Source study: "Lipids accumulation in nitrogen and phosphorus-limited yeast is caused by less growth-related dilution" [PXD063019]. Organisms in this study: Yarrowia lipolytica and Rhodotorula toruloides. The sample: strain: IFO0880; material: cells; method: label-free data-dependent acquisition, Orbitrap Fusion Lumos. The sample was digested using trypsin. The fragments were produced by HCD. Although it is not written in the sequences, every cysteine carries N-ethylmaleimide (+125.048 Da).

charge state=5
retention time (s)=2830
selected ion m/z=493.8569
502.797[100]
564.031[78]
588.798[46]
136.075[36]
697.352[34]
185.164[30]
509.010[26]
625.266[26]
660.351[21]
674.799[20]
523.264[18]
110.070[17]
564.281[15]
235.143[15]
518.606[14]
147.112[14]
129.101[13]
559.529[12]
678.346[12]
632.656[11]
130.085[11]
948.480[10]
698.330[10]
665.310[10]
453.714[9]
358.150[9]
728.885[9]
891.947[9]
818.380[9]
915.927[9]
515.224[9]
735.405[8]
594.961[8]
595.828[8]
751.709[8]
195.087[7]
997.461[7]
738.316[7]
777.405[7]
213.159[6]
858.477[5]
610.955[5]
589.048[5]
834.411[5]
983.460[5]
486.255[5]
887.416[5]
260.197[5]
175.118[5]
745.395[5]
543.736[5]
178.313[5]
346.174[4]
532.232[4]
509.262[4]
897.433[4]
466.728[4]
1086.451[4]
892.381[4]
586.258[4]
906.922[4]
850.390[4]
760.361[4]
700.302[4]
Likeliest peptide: IVYGHLDNPHEADIRPGASYLK - 0.99
PTMs: none
Calculated mass: 2464.2499 Da
Explained intensity: 50%
Cleavages seen: 13 of 21
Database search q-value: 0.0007
Precursor neutral mass: 2464.248 Da
Peak assignments: Imm-H at 110.070 | y1-H2O at 129.101 | y1-NH3 at 130.085 | Imm-Y at 136.075 | y1 at 147.112 | a2 at 185.164 | int GH at 195.087 | b2 at 213.159 | y2 at 260.197 | int YGH at 358.150 | y13 3+ at 486.255 | y9 2+ at 502.797 | y14 3+ at 518.606 | y16 3+ at 594.961 | y11 2+ at 595.828 | y17 3+ at 632.656 | y12 2+ at 660.351 | b12-NH3 2+ at 665.310 | y18 3+ at 678.346 | y19 3+ at 697.352 | y13 2+ at 728.885 | y7 at 735.405 | y20 3+ at 751.709 | y14 2+ at 777.405 | y16 2+ at 891.947 | y17 2+ at 948.480